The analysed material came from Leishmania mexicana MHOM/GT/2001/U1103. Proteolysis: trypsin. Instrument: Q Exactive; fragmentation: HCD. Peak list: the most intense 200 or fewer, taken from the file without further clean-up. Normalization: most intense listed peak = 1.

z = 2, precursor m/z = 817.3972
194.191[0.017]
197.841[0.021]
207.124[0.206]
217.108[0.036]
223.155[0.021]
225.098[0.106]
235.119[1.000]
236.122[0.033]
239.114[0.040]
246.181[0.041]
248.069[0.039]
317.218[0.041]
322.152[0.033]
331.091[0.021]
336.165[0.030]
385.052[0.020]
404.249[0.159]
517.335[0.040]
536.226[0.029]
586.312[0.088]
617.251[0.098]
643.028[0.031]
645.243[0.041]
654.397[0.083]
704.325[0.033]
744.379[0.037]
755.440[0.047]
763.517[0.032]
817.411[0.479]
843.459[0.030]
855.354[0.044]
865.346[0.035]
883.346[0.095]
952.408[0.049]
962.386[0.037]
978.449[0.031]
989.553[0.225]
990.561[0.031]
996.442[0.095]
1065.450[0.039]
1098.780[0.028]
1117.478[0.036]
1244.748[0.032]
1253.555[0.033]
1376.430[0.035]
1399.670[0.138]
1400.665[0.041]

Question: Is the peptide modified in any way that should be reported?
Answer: Yes: carbamidomethylation on C4.

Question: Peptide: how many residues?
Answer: Number of residues: 14.

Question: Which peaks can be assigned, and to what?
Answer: y2 +VK 246.18 | y3 +A 317.22 | y4 +S 404.25 | y5 +I 517.34 | y6 +H 654.40 | y7 +T 755.44 | y9 +PH 989.55 | y12 +SC[Carbamidomethyl]Y 1399.67 | b2 +PH 235.12 | b3 +S 322.15 | b5 +C[Carbamidomethyl]Y 645.24 | b9 1117.48 | b2-H2O 217.11 | b8-H2O 962.39 | a2 207.12 | a5 617.25 | int. HS 225.10 | int. HT 239.11 | int. SC[Carbamidomethyl] 248.07 | int. PHT 336.17 | int. PHTHI 586.31 | b2 iso1 236.12 | y9 iso1 990.56 | y12 iso1 1400.67

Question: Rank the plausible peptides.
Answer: PHSC[Carbamidomethyl]YPHTHISAVK
Posterior probability: 0.99